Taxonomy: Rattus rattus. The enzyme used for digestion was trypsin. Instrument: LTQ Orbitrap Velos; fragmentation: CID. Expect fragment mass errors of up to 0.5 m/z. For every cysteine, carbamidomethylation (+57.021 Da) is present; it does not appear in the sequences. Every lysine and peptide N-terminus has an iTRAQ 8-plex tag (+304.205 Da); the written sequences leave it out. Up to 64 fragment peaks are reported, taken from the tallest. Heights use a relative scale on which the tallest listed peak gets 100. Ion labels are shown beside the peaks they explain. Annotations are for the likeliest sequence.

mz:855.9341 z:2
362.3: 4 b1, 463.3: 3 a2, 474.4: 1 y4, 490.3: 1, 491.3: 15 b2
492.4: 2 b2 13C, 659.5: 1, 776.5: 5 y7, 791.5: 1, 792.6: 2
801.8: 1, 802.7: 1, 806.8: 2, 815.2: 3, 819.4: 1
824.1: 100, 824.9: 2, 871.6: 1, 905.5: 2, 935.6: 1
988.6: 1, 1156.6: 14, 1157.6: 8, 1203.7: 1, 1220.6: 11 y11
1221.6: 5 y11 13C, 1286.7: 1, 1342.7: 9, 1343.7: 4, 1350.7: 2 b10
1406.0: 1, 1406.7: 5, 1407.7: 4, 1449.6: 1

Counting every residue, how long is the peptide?
It has 13 residues.

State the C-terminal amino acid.
Arginine (R)

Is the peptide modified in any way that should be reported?
Affirmative: oxidation on M5.

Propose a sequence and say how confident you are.
GEPAM(ox)ESSQIVSR
Confidence: near certain, 99%
Next best: n/a

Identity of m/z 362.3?
m/z 362.3 is due to b1, that is, the first residue (G), charge 1+.

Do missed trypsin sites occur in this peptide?
There are none.

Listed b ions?
b1, b2 and b10.